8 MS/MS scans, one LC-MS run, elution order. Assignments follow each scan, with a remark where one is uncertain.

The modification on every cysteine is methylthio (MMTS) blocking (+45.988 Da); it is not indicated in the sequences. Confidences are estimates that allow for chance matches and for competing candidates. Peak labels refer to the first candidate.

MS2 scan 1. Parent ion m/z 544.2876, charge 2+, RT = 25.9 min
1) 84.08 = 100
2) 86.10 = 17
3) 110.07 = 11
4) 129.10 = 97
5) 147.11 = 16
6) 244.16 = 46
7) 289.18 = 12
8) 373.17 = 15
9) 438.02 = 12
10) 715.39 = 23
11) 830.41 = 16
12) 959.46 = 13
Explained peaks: {"y1": 147.11, "y3": 289.18, "y7": 715.39, "y8": 830.41, "y9": 959.46, "b3": 373.17, "y1-H2O": 129.10, "immonium K-NH3": 84.08}
Candidate sequences:
#1 KEDPETVAAK [0.99]

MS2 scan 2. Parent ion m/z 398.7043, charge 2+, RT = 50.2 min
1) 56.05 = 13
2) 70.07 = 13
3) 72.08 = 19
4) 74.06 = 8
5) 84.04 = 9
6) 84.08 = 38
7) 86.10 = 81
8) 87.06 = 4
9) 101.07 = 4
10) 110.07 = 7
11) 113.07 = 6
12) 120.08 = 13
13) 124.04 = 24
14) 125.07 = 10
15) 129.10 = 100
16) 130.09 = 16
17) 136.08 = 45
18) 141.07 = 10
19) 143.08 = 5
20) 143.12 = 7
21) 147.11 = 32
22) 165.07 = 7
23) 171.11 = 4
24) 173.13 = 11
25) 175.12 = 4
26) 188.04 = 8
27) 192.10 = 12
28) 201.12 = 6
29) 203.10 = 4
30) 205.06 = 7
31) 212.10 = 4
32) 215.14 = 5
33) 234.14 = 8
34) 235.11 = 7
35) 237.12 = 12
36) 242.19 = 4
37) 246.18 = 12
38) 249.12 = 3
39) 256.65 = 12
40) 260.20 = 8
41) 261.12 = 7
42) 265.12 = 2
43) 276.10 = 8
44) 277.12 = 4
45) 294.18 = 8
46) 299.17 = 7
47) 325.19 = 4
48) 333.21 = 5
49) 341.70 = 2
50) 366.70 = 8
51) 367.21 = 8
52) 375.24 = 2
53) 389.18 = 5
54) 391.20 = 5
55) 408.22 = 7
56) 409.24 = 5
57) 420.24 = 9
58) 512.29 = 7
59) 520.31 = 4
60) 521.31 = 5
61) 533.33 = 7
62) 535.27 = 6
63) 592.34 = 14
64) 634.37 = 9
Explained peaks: {"y1": 147.11, "y2": 294.18, "y3": 408.22, "y4": 521.31, "y5": 592.34, "b2": 205.06, "b3": 276.10, "b4": 389.18, "y1-H2O": 129.10, "y1-NH3": 130.09, "y3-NH3": 391.20, "b2-CH4SO": 141.07, "b3-CH4SO": 212.10, "b4-CH4SO": 325.19, "precursor-CH4SO²⁺": 366.70, "AIN internal": 299.17, "immonium K-NH3": 84.08, "immonium L/I": 86.10, "immonium N": 87.06, "immonium F": 120.08}
Candidate sequences:
#1 GM[+15.9949]AINFK [0.99]

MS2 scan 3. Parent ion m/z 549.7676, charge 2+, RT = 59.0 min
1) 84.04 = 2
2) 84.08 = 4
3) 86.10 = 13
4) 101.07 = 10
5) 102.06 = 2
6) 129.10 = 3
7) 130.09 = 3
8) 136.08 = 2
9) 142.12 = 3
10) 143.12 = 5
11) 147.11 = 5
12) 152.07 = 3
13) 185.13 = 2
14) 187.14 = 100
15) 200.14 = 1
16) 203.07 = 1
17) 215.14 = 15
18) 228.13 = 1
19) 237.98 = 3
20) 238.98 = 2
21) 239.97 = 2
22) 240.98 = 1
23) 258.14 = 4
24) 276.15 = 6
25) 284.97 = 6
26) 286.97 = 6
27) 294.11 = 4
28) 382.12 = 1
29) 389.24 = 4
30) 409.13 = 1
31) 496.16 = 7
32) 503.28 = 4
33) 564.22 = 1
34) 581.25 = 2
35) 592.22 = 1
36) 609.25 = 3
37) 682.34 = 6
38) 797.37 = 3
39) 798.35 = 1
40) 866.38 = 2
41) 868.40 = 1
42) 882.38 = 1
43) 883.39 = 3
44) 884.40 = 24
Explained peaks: {"y1": 147.11, "y7": 884.40, "b2": 215.14, "y1-H2O": 129.10, "y1-NH3": 130.09, "y7-H2O": 866.38, "a2": 187.14, "immonium E-H2O": 84.04, "immonium K-NH3": 84.08, "immonium L/I": 86.10, "immonium E": 102.06}
Candidate sequences:
#1 TIRSM[+15.9949]ESMK [0.50]
#2 TIRSMESM[+15.9949]K [0.35]
#3 something unlisted [0.15]
Positional isomers that this scan does not fully resolve.

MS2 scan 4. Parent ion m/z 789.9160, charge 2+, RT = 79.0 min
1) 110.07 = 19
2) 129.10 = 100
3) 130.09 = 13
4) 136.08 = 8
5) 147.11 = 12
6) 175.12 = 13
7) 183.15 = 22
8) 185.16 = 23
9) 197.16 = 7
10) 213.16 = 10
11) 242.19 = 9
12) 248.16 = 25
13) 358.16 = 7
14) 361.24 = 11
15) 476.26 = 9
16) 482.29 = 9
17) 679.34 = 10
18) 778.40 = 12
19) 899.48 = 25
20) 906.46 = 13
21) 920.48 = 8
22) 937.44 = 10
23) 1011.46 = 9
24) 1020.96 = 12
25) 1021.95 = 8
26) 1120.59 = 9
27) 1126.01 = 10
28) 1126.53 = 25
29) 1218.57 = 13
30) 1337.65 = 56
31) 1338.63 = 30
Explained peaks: {"y1": 147.11, "y2": 248.16, "y3": 361.24, "y4": 476.26, "y8": 920.48, "y12": 1337.65, "b2": 242.19, "b11": 1218.57, "y1-H2O": 129.10, "y1-NH3": 130.09}
Candidate sequences:
#1 KISNTDTTLEDLTK [0.90]

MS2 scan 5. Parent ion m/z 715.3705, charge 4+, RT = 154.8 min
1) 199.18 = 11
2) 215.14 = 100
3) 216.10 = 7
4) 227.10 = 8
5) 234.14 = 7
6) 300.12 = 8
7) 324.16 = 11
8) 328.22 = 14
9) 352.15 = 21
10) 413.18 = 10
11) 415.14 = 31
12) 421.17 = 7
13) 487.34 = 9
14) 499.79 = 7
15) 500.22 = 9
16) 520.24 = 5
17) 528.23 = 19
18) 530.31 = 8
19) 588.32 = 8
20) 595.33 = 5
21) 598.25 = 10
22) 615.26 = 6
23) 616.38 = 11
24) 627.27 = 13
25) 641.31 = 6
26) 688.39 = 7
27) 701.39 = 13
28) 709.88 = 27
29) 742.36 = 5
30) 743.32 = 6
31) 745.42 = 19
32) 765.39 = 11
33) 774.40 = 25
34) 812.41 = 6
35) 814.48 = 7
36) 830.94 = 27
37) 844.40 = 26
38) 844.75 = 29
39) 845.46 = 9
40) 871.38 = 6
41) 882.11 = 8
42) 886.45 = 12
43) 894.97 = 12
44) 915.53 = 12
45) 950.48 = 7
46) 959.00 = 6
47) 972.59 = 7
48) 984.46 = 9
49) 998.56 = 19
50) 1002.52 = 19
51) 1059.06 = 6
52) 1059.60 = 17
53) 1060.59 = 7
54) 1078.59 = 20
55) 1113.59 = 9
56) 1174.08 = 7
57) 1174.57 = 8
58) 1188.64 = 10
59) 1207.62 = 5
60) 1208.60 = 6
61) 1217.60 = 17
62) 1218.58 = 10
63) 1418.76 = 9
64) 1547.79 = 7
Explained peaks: {"y4": 487.34, "y5": 616.38, "y6": 745.42, "y8": 972.59, "y9²⁺": 530.31, "y10": 1188.64, "y12": 1418.76, "y12²⁺": 709.88, "y13": 1547.79, "y13²⁺": 774.40, "y14²⁺": 830.94, "y15²⁺": 894.97, "y16²⁺": 959.00, "y17²⁺": 1002.52, "y18²⁺": 1059.06, "y20²⁺": 1174.08, "y21²⁺": 1217.60, "y23³⁺": 882.11, "b2": 215.14, "b3": 328.22, "b7": 742.36, "y13-H2O²⁺": 765.39, "y15-NH3²⁺": 886.45, "y16-NH3²⁺": 950.48, "y21-H2O²⁺": 1208.60, "SQ internal": 216.10, "PSD internal": 300.12, "PSDD internal": 415.14, "PSDDL internal": 528.23, "PSDDLS internal": 615.26}
Candidate sequences:
#1 TILPSDDLSQQLETEESKVEEALKR [0.99]

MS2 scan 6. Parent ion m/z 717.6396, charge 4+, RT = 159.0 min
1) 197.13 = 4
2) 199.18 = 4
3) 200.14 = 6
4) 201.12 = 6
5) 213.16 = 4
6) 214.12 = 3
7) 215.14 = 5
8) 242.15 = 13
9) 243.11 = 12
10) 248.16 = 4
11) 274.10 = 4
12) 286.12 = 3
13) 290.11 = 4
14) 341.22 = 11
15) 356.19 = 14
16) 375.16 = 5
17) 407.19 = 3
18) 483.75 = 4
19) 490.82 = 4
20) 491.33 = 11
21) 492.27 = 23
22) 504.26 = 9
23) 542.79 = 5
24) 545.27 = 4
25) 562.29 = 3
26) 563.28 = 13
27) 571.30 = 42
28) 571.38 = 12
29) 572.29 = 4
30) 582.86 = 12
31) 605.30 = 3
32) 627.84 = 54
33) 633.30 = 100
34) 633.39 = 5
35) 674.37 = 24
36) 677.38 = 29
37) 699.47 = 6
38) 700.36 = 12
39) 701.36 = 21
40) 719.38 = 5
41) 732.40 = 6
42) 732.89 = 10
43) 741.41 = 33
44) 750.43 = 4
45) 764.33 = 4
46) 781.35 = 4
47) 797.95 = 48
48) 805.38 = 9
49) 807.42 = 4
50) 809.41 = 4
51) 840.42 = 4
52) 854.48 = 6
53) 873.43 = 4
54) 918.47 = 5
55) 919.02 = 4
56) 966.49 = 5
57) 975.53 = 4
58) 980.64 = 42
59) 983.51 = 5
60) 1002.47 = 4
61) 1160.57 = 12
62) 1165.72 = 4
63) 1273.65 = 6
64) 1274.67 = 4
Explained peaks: {"y8²⁺": 492.27, "y9²⁺": 542.79, "y10²⁺": 571.30, "y11²⁺": 627.84, "y12²⁺": 677.38, "y13²⁺": 741.41, "y14²⁺": 797.95, "y15²⁺": 854.48, "y17²⁺": 975.53, "b5": 563.28, "b7": 805.38, "b8": 918.47, "b10": 1160.57, "b11": 1273.65, "b14²⁺": 807.42, "y8-NH3": 966.49, "y8-NH3²⁺": 483.75, "y10-H2O²⁺": 562.29, "y13-H2O²⁺": 732.40, "y13-NH3²⁺": 732.89, "b5-H2O": 545.27, "TL-H2O internal": 197.13, "VL internal": 213.16, "VN internal": 214.12, "TL internal": 215.14, "QL internal": 242.15, "NQ internal": 243.11, "LQV internal": 341.22, "NQL internal": 356.19, "KDY internal": 407.19}
Candidate sequences:
#1 GKDYVNQLNQILQVLGTPPDETLRR [0.90]

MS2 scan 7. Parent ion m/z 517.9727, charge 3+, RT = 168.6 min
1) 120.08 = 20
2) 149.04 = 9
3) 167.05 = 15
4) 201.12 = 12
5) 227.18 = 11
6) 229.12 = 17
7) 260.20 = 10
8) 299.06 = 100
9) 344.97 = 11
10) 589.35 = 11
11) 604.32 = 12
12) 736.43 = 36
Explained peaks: {"y2": 260.20, "y5": 589.35, "y6": 736.43, "b2": 227.18, "immonium F": 120.08}
Candidate sequences:
#1 ILVYDLVFDTLIK [0.90]

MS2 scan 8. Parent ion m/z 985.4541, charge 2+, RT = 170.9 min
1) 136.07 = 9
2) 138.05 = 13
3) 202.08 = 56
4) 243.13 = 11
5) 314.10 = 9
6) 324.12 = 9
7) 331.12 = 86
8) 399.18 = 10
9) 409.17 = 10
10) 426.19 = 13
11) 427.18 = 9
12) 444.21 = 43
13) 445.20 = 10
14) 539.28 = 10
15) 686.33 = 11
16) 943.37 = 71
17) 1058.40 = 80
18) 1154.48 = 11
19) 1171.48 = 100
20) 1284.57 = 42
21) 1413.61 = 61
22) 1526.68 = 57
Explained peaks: {"y2": 324.12, "y7": 943.37, "y8": 1058.40, "y9": 1171.48, "y10": 1284.57, "y11": 1413.61, "y12": 1526.68, "b2": 202.08, "b3": 331.12, "b4": 444.21, "b6": 686.33, "b3-NH3": 314.10, "b4-H2O": 426.19, "b4-NH3": 427.18, "b5-H2O": 539.28, "EI internal": 243.13}
Candidate sequences:
#1 SNEILEIIDSFQQECR [0.99]

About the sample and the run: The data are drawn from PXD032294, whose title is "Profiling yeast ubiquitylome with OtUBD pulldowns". Species of origin: Saccharomyces cerevisiae. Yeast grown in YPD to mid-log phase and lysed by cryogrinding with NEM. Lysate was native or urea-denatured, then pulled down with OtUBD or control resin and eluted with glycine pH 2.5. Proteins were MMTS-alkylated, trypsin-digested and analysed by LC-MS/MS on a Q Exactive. Sample conditions: material: whole cell lysate, affinity pulldown eluate; medium: YPD; time: mid-exponential phase. Protease used: trypsin. Measurements were performed with Q Exactive as the instrument.